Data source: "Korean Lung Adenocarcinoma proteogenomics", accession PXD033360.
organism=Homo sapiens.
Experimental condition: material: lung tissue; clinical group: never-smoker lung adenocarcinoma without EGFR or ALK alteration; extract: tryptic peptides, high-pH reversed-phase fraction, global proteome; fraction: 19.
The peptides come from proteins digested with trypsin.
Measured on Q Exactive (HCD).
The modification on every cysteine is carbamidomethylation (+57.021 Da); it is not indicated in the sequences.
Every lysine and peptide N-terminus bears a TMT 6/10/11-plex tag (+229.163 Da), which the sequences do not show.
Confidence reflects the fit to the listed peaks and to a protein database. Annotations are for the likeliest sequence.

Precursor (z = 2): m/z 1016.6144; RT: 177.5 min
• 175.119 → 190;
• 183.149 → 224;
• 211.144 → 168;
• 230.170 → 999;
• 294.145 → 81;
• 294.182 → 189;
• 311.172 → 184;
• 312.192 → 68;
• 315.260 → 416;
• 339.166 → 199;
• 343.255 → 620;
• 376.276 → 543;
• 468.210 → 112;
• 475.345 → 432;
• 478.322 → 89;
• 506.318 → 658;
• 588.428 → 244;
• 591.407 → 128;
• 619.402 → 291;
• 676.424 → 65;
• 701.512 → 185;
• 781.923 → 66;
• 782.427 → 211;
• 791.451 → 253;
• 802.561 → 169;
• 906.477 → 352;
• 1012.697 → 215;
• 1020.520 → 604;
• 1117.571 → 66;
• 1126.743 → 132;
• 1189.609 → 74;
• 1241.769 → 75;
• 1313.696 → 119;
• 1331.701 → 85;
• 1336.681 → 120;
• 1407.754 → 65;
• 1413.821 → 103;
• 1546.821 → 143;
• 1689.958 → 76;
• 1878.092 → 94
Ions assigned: {"y1": 376.276, "y2": 475.345, "y3": 588.428, "y4": 701.512, "y5": 802.561, "y7": 1012.697, "y8": 1126.743, "y9": 1241.769, "y11": 1413.821, "y13": 1689.958, "b1": 343.255, "b2": 506.318, "b3": 619.402, "b4": 676.424, "b5": 791.451, "b6": 906.477, "b7": 1020.520, "b8": 1117.571, "b10": 1331.701, "b10-H2O": 1313.696, "a1": 315.260, "a2": 478.322, "a3": 591.407, "internal PL-CO": 183.149, "internal PL": 211.144, "internal PLT-H2O": 294.182, "internal PLT": 312.192, "intact tag": 230.170}
Assignment: IYIGDDNPLTLIVK
Confidence: 90%
Alternative assignments: none
Mods: only the fixed ones
Monoisotopic mass: 2031.2022 Da
Explained intensity: 83%
Order taken from the database: none